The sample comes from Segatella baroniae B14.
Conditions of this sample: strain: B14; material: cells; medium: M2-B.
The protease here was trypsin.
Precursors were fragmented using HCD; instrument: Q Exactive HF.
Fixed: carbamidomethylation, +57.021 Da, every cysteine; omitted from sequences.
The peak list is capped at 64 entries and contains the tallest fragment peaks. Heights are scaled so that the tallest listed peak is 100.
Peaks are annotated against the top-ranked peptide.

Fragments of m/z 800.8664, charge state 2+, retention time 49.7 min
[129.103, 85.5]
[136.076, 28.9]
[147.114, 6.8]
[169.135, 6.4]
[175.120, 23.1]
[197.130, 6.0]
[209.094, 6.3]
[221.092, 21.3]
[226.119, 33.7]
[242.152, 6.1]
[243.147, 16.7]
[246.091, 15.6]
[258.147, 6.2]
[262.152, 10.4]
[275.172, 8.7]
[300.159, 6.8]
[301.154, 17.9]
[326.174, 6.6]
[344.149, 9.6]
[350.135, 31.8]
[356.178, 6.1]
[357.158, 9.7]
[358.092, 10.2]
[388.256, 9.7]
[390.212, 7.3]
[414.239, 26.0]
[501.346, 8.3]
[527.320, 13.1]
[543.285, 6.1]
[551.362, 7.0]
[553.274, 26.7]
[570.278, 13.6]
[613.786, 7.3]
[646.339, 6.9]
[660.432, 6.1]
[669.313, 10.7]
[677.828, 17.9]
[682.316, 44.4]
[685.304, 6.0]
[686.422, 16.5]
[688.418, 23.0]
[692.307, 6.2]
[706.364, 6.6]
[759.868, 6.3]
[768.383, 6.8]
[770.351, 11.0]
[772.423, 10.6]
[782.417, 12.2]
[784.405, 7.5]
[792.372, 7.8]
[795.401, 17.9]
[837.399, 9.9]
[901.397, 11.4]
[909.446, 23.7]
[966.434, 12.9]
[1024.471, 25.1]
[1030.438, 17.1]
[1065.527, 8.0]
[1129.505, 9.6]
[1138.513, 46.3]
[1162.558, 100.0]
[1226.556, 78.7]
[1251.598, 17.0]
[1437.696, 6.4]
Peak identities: 175.120 (y1), 262.152 (y2), 390.212 (y3), 553.274 (y4), 682.316 (y5), 795.401 (y6), 909.446 (y7), 1024.471 (y8), 1138.513 (y9), 1251.598 (y10), 221.092 (b2), 350.135 (b3), 136.076 (Imm-Y)
Candidate: YGELNDNIEYQSR
Confidence: very strong, 99%
Next best: none close
Mods: none
Formula: C68H101N19O26
Share of listed intensity explained: 30%
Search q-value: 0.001
From protein: Outer membrane protein beta-barrel domain-containing protein (PBR_0862, D8E0N5)
Location: 343-355
Species: Segatella baroniae